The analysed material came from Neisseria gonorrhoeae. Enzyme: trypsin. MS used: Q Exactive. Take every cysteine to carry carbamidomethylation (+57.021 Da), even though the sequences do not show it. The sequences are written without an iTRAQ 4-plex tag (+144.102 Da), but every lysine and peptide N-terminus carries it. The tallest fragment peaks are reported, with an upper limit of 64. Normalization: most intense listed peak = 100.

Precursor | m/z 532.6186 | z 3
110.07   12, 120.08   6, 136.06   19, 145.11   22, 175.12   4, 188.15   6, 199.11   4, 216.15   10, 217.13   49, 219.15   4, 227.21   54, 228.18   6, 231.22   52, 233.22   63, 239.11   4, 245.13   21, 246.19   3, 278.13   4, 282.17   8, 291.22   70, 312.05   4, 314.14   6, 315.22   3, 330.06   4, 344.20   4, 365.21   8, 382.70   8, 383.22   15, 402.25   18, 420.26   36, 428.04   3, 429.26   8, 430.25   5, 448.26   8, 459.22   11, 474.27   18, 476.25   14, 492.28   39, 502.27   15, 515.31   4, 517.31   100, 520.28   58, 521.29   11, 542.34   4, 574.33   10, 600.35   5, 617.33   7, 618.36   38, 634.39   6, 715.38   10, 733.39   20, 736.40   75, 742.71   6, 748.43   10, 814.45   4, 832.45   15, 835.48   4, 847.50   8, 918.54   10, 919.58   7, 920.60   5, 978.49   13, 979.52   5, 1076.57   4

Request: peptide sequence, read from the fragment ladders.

The neutral mass is 1594.834 Da for the 3+ precursor at m/z 532.6186.

y series read C-terminus first; origin at water plus a proton (19.018):
y1 291.22: +272.20 = K(+144.10)
y2 420.26: +129.04 = E
y3 517.31: +97.05 = P
y4 618.36: +101.05 = T
y5 733.39: +115.03 = D
y6 832.45: +99.06 = V
y7 979.52: +147.07 = F
y8 1076.57: +97.05 = P
What is left from the last y ion to MH+: 519.27 = an unassigned stretch

Series: b; read from: N-terminus; start: a proton (1.007):
b1 282.17: +281.16 = H with the terminal +144.10
b2 383.22: +101.05 = T
b3 520.28: +137.06 = H
b4 617.33: +97.05 = P
b 978.49: +361.16 = an unassigned stretch

Record: peptide HTHPFVDTPEK, matched; mass 1594.835 Da, calculated.

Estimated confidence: 99%
Annotated peaks:
291.22 → y1
420.26 → y2
517.31 → y3
618.36 → y4
733.39 → y5
832.45 → y6
979.52 → y7
1076.57 → y8
282.17 → b1
383.22 → b2
520.28 → b3
617.33 → b4
382.70 → b5++
978.49 → b7
402.25 → y2-H2O
600.35 → y4-H2O
715.38 → y5-H2O
814.45 → y6-H2O
365.21 → b2-H2O
502.27 → b3-H2O
492.28 → a3
199.11 → internal TP
217.13 → internal PF-CO
239.11 → internal TH
245.13 → internal PF
314.14 → internal DTP
344.20 → internal PFV
459.22 → internal PFVD
110.07 → imm H
120.08 → imm F
145.11 → cleaved tag